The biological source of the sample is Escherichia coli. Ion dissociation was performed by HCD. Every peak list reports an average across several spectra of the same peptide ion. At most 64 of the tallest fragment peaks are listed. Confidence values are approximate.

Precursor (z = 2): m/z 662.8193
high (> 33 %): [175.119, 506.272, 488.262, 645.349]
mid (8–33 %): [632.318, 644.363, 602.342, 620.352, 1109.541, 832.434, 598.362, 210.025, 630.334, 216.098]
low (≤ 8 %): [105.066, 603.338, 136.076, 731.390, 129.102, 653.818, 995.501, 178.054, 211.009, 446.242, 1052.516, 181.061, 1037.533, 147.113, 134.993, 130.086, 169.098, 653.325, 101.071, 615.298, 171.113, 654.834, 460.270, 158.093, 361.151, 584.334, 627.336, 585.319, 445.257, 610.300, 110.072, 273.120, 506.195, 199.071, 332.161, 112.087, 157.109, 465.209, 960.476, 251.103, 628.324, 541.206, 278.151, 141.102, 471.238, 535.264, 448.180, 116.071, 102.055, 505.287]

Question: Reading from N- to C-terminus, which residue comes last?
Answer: Arginine (R).

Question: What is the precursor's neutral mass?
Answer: By the relation M = (m/z − 1.00728) × 2, M is 1323.624 Da.

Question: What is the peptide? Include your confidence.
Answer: SQGGYTVPTQMR [99%]

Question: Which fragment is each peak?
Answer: 175.119 y1+, 535.264 y4+, 632.318 y5+, 731.390 y6+, 832.434 y7+, 995.501 y8+, 1052.516 y9+, 1109.541 y10+, 216.098 b2+, 273.120 b3+, 157.109 y1-H2O+, 158.093 y1-NH3+, 615.298 y5-NH3+, 610.300 y11-H2O++, 199.071 b2-NH3+, 653.818 parent-H2O++, 361.151 internal-TQM, 101.071 imm. Q, 112.087 imm. R-NH3, 136.076 imm. Y

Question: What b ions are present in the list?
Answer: b2 and b3.

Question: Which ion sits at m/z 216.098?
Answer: For m/z 216.098, the assignment is b2+: the first 2 residues (SQ), charge 1+.

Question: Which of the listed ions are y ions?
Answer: y1, y4, y5, y6, y7, y8, y9 and y10.